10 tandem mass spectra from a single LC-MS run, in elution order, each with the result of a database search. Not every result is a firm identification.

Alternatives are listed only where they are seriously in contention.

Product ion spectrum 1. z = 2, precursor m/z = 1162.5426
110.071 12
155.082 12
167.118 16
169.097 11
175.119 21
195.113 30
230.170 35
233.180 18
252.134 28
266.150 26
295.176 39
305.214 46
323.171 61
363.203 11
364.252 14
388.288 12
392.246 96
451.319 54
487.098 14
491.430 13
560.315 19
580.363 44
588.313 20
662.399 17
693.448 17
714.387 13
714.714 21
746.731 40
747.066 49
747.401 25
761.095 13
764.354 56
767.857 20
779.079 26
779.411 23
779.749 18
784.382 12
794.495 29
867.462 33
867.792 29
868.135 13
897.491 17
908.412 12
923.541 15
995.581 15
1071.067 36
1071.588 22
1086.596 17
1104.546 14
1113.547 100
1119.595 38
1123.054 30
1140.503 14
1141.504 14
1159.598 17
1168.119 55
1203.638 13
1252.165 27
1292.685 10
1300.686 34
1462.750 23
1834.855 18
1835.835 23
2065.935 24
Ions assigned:
  305.214 intact tag
  364.252 a1
  392.246 b1
  451.319 y1
  580.363 y2
  693.448 y3
  764.354 b4
  794.495 y4
  908.412 b6
  923.541 y5
  1086.596 y6
  1113.547 precursor-H3PO4^2+
  1140.503 b8-H3PO4
  1141.504 b8-H3PO4 isotope
  1462.750 y10-H3PO4
  1834.855 y13-H3PO4
Likeliest peptide: [TMTpro]-SPC[Carbamidomethyl]DSGYS[Phospho]YETIEK[TMTpro] - 95%

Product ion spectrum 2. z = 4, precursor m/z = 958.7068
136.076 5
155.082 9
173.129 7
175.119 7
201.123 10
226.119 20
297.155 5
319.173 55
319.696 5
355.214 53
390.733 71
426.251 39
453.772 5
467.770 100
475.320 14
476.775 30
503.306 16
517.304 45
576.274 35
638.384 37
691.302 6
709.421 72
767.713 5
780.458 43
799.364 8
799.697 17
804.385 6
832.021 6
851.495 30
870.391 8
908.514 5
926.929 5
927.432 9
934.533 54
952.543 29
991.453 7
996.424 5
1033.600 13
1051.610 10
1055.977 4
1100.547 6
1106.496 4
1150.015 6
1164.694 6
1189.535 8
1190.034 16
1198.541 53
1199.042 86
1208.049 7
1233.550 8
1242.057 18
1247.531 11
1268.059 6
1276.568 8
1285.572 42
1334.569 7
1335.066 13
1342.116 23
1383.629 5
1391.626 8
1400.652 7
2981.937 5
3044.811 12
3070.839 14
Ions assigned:
  136.076 immonium Y
  173.129 int TV-CO
  175.119 y1
  201.123 int TV
  319.173 y3
  475.320 b2
  576.274 y6
  638.384 b3
  691.302 y7
  709.421 b4
  780.458 b5
  799.364 y31^4+
  804.385 y8
  832.021 y23^3+
  851.495 b6
  870.391 y17-H3PO4^2+
  926.929 y18-H3PO4^2+
  927.432 y18-H3PO4^2+ isotope
  934.533 b7-H2O
  952.543 b7
  991.453 y19-H3PO4^2+
  1033.600 b8-H2O
  1051.610 b8
  1055.977 y20-H3PO4^2+
  1100.547 y11-H2O
  1106.496 y21-H3PO4^2+
  1150.015 y22-H3PO4^2+
  1164.694 b9
  1198.541 y23-H3PO4^2+
  1199.042 y23-H3PO4^2+ isotope
  1242.057 y24-H3PO4^2+
  1247.531 y23^2+
  1285.572 y25-H3PO4^2+
  1334.569 y25^2+
  1335.066 y25^2+ isotope
  1342.116 y26-H3PO4^2+
  1400.652 y14-H2O
Likeliest peptide: [TMTpro]-GLYAAATVISSPSTEELS[Phospho]HDQGDRASLDAADSGR - 50% / [TMTpro]-GLYAAATVISSPSTEELSHDQGDRAS[Phospho]LDAADSGR - 45%
Localization is not certain.

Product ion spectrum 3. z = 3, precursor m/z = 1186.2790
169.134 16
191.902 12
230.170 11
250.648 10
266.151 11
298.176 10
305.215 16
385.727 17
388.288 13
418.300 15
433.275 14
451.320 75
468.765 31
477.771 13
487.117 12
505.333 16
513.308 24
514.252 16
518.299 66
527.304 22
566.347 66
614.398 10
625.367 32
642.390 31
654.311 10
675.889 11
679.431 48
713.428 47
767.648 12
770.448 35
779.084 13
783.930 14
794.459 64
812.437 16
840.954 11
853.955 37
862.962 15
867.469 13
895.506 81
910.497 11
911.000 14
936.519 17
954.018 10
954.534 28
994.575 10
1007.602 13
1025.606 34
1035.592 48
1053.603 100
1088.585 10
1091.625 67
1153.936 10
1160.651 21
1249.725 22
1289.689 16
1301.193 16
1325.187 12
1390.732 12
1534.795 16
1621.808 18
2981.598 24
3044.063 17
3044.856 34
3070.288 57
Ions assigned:
  298.176 int PVT
  305.215 intact tag
  385.727 b5^2+
  418.300 b1
  451.320 y1
  468.765 b7-H2O^2+
  477.771 b7^2+
  505.333 b2
  514.252 int PVTTD
  518.299 b8-H2O^2+
  527.304 b8^2+
  566.347 y2
  614.398 a3
  625.367 b10^2+
  642.390 b3
  675.889 b11^2+
  679.431 y3
  713.428 b4
  770.448 b5
  783.930 b13^2+
  794.459 y4
  812.437 b14^2+
  853.955 b15-H2O^2+
  862.962 b15^2+
  895.506 y5
  910.497 b16-H2O^2+
  911.000 b16-H2O^2+ isotope
  936.519 b7-H2O
  954.018 b17-H2O^2+
  954.534 b7
  994.575 y6
  1025.606 a8
  1035.592 b8-H2O
  1053.603 b8
  1091.625 y7
  1160.651 y8-H3PO4
  1249.725 b10
  1289.689 y9-H3PO4
  1390.732 y10-H3PO4
  1534.795 y12-H3PO4
Likeliest peptide: [TMTpro]-LSHAGPSVPVTTDGTLSGSTES[Phospho]PVTDIDK[TMTpro] - 98%

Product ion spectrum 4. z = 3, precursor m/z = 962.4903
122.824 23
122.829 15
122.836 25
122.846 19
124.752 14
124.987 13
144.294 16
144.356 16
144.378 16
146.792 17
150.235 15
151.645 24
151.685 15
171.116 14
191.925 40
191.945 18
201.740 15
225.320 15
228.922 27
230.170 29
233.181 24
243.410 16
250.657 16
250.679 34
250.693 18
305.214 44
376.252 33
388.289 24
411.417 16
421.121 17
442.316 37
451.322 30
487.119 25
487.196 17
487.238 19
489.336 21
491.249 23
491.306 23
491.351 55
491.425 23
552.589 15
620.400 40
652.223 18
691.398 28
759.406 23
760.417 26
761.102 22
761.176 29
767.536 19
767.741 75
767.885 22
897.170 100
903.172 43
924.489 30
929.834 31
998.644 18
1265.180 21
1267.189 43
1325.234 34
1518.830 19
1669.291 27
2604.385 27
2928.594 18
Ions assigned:
  305.214 intact tag
  376.252 b1
  442.316 y2^2+
  451.322 y1
  489.336 b2
  620.400 y5^2+
  691.398 b4
  760.417 b5-H3PO4
  929.834 precursor-H3PO4^3+
  998.644 y3
Likeliest peptide: [TMTpro]-ALSDS[Phospho]Y[Phospho]ELSTDLQDK[TMTpro]K[TMTpro] - 45% / [TMTpro]-ALSDS[Phospho]YELS[Phospho]TDLQDK[TMTpro]K[TMTpro] - 30% / [TMTpro]-ALSDS[Phospho]YELST[Phospho]DLQDK[TMTpro]K[TMTpro] - 10% / [TMTpro]-ALSDSY[Phospho]ELS[Phospho]TDLQDK[TMTpro]K[TMTpro] - 5%
Localization is not certain.

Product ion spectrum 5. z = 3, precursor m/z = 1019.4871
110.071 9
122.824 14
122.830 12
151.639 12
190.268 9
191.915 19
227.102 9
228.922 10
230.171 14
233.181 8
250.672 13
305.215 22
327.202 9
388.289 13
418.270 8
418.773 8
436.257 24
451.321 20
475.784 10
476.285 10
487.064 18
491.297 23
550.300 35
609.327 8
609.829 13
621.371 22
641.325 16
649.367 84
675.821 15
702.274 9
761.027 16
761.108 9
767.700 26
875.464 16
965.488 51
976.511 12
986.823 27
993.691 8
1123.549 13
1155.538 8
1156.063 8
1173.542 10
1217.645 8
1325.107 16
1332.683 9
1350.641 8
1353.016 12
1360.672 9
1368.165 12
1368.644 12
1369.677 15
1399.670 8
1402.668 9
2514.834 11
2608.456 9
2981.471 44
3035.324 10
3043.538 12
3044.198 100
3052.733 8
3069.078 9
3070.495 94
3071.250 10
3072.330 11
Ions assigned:
  305.215 intact tag
  418.270 y4^2+
  418.773 y4^2+ isotope
  436.257 b1
  451.321 y1
  475.784 y5^2+
  476.285 y5^2+ isotope
  550.300 b2
  621.371 a3
  641.325 y8-H3PO4^2+
  649.367 b3
  702.274 int PETMNE
  875.464 b5
  976.511 b6
  986.823 precursor-H3PO4^3+
  1350.641 b9
Likeliest peptide: [TMTpro]-MNVPETMNEVLDM[Oxidation]S[Phospho]DDEVRK[TMTpro] - 99%

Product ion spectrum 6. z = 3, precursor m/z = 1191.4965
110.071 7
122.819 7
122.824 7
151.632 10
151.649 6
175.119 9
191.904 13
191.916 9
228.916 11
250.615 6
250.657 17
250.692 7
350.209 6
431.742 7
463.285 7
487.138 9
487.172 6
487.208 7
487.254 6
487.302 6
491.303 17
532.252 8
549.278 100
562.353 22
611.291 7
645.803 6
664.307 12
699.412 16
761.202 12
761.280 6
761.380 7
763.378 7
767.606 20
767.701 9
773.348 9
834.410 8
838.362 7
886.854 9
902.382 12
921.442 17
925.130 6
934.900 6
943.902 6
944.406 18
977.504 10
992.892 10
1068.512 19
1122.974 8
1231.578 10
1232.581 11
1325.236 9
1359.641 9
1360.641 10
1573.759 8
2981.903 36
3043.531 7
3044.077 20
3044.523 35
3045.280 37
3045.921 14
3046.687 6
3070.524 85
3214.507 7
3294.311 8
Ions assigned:
  110.071 immonium H
  175.119 y1
  350.209 b4^2+
  431.742 b5^2+
  463.285 b2
  532.252 y4-NH3
  549.278 y4
  562.353 b3
  611.291 b8^2+
  645.803 b9-H3PO4^2+
  664.307 y5
  699.412 b4
  763.378 y6
  834.410 y7
  886.854 b13-H3PO4^2+
  921.442 y8
  977.504 b6
  1068.512 y9
  1231.578 y10
  1232.581 y10 isotope
  1359.641 y11
  1360.641 y11 isotope
  1573.759 y13
Likeliest peptide: [TMTpro]-SAVHYDEDS[Phospho]GS[Phospho]EEETLQYFSAVDPNYR - 99%

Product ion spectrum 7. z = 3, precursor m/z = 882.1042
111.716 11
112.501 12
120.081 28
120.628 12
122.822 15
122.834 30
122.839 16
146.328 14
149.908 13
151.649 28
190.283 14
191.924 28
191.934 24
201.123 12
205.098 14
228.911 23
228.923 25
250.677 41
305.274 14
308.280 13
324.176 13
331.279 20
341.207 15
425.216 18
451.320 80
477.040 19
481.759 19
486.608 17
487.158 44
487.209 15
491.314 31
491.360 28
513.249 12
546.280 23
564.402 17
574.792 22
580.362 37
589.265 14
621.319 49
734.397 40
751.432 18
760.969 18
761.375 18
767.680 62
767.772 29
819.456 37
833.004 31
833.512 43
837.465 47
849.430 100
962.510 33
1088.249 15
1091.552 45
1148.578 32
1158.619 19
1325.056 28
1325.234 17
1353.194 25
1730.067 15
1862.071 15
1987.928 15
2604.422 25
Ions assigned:
  120.081 immonium F
  451.320 y1
  580.362 y2
  621.319 b3
  734.397 b4
  761.375 y3
  837.465 y5-H3PO4
  849.430 b5
  962.510 b6
  1091.552 b7
  1148.578 b8
Likeliest peptide: [TMTpro]-SNDIDLEGFDSVISST[Phospho]EK[TMTpro] - 55% / [TMTpro]-SNDIDLEGFDSVISS[Phospho]TEK[TMTpro] - 25% / [TMTpro]-SNDIDLEGFDSVIS[Phospho]STEK[TMTpro] - 20%
Localization is not certain.

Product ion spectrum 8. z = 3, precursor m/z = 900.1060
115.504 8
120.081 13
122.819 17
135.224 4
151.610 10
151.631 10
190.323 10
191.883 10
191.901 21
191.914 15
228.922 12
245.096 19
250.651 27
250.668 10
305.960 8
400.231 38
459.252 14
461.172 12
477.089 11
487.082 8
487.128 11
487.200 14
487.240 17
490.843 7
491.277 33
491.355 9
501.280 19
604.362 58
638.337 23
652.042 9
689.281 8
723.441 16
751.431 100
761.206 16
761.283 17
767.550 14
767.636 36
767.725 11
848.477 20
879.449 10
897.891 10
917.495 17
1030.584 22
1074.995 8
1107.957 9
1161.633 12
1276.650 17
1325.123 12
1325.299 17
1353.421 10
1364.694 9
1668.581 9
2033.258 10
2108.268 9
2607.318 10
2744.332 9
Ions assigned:
  120.081 immonium F
  400.231 y3
  459.252 y8-H3PO4^2+
  461.172 int PM[Oxidation]TD
  501.280 y4
  604.362 b3
  638.337 y5
  689.281 int PM[Oxidation]TDLD
  723.441 a4
  751.431 b4
  848.477 b5
  917.495 y8-H3PO4
  1030.584 y9-H3PO4
  1276.650 y11-H3PO4
Likeliest peptide: [TMTpro]-GLEFPM[Oxidation]TDLDMLS[Phospho]PIHTPQR - 98%

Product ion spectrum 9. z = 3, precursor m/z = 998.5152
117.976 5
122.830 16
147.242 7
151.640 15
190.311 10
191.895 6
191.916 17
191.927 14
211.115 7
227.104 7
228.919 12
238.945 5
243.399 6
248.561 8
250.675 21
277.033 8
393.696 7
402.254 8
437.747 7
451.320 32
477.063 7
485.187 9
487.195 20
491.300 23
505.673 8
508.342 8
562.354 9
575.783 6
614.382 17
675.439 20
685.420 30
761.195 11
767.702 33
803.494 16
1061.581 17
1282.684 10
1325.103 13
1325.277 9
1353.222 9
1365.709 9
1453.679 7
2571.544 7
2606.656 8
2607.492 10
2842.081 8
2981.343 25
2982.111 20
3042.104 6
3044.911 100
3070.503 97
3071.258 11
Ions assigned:
  451.320 y1
  562.354 b3
  614.382 y2
  675.439 b4
  685.420 y3
  803.494 b5
  1061.581 b7
  1282.684 y8
Likeliest peptide: [TMTpro]-VASLQEELQDIT[Phospho]PEEEIAYK[TMTpro] - 90%

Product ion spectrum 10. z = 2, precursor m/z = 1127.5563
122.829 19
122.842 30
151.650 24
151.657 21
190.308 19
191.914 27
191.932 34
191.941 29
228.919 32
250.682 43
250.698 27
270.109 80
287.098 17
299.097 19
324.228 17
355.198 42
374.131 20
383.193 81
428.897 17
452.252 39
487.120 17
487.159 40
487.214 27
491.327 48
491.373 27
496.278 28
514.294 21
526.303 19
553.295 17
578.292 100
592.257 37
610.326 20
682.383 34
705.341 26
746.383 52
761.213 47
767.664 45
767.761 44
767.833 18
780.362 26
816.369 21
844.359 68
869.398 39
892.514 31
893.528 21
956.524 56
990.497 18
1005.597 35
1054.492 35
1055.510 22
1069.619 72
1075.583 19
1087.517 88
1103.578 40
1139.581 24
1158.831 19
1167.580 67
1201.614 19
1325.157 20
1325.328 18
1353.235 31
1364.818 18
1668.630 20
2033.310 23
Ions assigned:
  270.109 int PGD
  324.228 int PLL
  383.193 int LPGD
  452.252 b1
  496.278 int PGDLL
  553.295 int PGDLLG
  578.292 b3-H3PO4
  592.257 y7
  705.341 y8
  746.383 b5-H3PO4
  780.362 b5-CH4SO
  816.369 a5
  844.359 b5
  956.524 b7-H3PO4
  990.497 b7-CH4SO
  1054.492 b7
  1087.517 y12
  1103.578 b8-CH4SO
  1139.581 a8
  1167.580 b8
Likeliest peptide: [TMTpro]-M[Oxidation]GS[Phospho]PAPLLPGDLLGGGSDSI - 90%

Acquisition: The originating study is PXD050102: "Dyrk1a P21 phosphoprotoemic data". organism=Mus musculus. Conditions of this sample: material: whole brain; time: postnatal day 21; extract: phosphopeptide immunoaffinity enrichment. The protein sample was treated with trypsin for digestion. Acquired on Orbitrap Fusion with HCD.